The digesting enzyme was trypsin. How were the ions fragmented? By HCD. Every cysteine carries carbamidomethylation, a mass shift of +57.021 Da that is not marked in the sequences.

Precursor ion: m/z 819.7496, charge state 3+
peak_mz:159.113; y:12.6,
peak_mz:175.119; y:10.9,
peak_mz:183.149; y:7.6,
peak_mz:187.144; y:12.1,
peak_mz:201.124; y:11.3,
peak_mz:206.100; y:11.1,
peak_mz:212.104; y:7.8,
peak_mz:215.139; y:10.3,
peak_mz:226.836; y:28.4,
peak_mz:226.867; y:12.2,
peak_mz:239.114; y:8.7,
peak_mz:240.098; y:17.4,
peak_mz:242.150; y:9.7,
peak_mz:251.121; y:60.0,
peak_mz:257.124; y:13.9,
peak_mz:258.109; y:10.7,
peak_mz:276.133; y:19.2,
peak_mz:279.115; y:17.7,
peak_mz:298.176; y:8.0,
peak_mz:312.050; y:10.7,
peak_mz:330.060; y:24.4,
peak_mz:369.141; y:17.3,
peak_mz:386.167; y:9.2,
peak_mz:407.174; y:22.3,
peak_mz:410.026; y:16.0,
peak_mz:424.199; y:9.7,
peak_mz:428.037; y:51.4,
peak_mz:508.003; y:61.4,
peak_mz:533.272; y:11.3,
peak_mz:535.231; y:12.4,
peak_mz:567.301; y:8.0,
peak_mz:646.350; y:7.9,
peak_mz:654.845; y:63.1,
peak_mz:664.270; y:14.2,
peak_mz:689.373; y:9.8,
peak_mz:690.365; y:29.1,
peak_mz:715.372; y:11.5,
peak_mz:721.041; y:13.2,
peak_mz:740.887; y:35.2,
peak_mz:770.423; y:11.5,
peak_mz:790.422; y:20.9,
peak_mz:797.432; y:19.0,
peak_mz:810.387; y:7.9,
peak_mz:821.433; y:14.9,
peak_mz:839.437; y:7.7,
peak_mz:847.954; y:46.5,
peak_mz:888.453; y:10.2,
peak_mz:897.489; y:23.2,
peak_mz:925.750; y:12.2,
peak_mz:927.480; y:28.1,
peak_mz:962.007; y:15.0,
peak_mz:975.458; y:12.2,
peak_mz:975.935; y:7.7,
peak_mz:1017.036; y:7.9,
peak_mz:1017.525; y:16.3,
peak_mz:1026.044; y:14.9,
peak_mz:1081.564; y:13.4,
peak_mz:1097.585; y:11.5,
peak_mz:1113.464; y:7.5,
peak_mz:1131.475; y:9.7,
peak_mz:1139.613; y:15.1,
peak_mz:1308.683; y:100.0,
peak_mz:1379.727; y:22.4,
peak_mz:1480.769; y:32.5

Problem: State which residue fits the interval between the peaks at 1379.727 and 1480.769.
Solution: The peaks are 101.042 apart, matching threonine (T) with residue mass 101.048.

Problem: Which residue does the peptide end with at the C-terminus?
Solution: It is phenylalanine (F).

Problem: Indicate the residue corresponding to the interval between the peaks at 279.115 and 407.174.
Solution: The separation is 128.059, consistent with glutamine (Q) at residue mass 128.059.

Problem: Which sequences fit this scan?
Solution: MFQQEVTITAPNGLHTRPAAQF
Conf.: 99%

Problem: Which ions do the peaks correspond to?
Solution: 533.27 y5, 689.37 y6, 790.42 y7, 927.48 y8, 1097.59 y10, 1308.68 y12, 654.85 y12²⁺, 1379.73 y13, 690.37 y13²⁺, 1480.77 y14, 740.89 y14²⁺, 797.43 y15²⁺, 847.95 y16²⁺, 897.49 y17²⁺, 962.01 y18²⁺, 1026.04 y19²⁺, 279.12 b2, 407.17 b3, 535.23 b4, 664.27 b5, 276.13 y2-H2O, 839.44 y16-NH3²⁺, 1017.04 y19-H2O²⁺, 1017.53 y19-NH3²⁺, 1081.56 y20-NH3²⁺, 251.12 a2, 187.14 int. TI-CO, 201.12 int. VT, 212.10 int. PN, 215.14 int. TI, 239.11 int. HT, 240.10 int. QE-H2O, 257.12 int. QQ, 258.11 int. QE, 386.17 int. QQE

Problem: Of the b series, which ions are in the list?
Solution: b2, b3, b4 and b5.

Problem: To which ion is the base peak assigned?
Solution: Assignment for m/z 1308.683: y12, i.e. the last 12 residues (PNGLHTRPAAQF), charge 1+.